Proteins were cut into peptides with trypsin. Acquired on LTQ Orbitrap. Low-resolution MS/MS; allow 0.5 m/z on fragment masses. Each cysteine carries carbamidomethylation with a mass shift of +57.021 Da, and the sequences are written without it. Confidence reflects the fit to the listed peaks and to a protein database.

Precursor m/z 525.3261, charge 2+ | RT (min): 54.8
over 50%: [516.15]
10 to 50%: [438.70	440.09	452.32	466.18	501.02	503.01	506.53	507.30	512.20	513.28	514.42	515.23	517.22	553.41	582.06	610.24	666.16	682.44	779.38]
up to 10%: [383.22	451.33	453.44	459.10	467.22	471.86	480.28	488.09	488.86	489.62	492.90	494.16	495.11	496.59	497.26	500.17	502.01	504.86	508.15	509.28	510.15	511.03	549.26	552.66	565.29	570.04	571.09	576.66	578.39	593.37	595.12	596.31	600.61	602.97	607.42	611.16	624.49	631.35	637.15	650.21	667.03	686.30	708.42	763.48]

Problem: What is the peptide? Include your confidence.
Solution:
- GNVILIGTTR(+6.02), firm, 99%

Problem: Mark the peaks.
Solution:
  383.22 y3
  440.09 y4
  497.26 b5
  516.15 precursor-H2O²⁺
  610.24 b6
  611.16 b6 isotope
  666.16 y6
  667.03 y6 isotope
  779.38 y7